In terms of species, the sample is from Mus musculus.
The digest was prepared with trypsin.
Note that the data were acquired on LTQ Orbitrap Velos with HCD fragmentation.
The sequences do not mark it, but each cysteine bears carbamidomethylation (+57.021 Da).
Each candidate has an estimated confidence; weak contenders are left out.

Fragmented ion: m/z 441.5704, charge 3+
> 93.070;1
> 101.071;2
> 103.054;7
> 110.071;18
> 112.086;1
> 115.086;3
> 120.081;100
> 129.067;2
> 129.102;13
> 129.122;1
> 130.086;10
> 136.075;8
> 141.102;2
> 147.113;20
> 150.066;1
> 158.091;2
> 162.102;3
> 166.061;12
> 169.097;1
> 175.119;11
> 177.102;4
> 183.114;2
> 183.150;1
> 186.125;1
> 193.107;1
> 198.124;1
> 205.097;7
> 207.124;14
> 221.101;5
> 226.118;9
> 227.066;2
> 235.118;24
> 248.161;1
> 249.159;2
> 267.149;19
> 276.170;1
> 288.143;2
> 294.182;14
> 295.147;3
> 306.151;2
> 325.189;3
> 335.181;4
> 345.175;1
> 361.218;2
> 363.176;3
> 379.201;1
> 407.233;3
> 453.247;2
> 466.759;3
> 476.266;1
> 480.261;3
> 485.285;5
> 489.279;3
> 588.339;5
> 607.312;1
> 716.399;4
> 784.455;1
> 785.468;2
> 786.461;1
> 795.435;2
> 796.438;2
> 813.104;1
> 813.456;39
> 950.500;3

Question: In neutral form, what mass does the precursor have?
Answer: Subtract 1.00728 from the m/z and multiply the result by 3: 1321.689 Da.

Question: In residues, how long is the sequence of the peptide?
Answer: Peptide length = 12 residues.

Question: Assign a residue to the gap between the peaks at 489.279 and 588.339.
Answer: Observed 99.060, residue mass 99.068, matched to valine (V).

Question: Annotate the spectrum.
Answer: 175.119 = y1; 361.218 = y3; 489.279 = y4; 588.339 = y5; 716.399 = y6; 813.456 = y7; 407.233 = y7++; 950.500 = y8; 205.097 = b2; 158.091 = y1-NH3; 795.435 = y7-H2O; 796.438 = y7-NH3; 466.759 = y8-H2O++; 295.147 = b6-H2O++; 177.102 = a2; 129.067 = int(GA); 141.102 = int(AP-CO); 169.097 = int(AP); 198.124 = int(PQ-CO); 207.124 = int(PH-CO); 226.118 = int(PQ); 235.118 = int(PH); 325.189 = int(PQV); 363.176 = int(HPQ); 453.247 = int(PQVQ); 101.071 = immonium Q; 110.071 = immonium H; 112.086 = immonium R-NH3; 120.081 = immonium F

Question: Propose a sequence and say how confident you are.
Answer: FGAPHPQVQSVR (confidence 99%)

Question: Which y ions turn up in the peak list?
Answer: y1, y3, y4, y5, y6, y7 and y8.

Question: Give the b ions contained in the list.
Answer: b2.

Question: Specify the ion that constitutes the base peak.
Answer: At m/z 120.081: immonium F, corresponding to the immonium ion of phenylalanine.

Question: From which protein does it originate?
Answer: Beta-crystallin B2 (Crybb2, P62696), residues 177 to 188.